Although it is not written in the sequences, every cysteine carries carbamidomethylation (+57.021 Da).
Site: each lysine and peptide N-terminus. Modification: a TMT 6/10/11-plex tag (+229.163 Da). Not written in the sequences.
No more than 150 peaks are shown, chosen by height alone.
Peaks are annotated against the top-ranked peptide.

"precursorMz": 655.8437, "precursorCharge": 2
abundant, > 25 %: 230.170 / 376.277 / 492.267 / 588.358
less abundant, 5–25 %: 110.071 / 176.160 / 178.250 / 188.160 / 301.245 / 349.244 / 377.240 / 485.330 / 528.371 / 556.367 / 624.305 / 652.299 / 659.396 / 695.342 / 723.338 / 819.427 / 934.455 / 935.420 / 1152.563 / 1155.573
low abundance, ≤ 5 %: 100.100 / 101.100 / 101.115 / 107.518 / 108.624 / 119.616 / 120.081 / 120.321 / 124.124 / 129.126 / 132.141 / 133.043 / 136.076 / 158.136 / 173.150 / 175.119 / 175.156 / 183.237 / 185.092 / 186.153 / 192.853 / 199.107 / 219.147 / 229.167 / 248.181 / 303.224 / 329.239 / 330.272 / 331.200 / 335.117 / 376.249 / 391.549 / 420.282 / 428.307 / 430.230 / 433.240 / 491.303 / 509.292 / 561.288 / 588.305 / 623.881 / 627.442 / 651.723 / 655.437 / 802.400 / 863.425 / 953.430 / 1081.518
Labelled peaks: 230.170 -> intact tag, 376.277 -> y1, 492.267 -> b2, 588.358 -> y3, 652.299 -> b3, 624.305 -> a3, 723.338 -> b4, 695.342 -> a4, 935.420 -> b6, 349.244 -> a1, 377.240 -> b1, 819.427 -> y5, 659.396 -> y4, 934.455 -> y6, 491.303 -> y2, 802.400 -> y5-17, 133.043 -> imm C(cam), 129.126 -> reporter ion, 120.081 -> imm F
Call: FDCAPDK [99%]
Mods: only the fixed ones | Calculated monoisotopic mass: 1309.6742 Da | Share of listed intensity explained: 63% | Cleavages seen: 6 of 6 | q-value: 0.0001 | Organism: Homo sapiens | Observed mass: 1309.673 Da | Residues the ladder does not order: none

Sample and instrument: The material is from Homo sapiens. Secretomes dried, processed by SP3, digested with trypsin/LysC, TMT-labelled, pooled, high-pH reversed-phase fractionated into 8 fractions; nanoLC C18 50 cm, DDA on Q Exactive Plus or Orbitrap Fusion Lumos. Sample details: material: secretome (cell culture supernatant). Enzymatic digestion was performed using trypsin.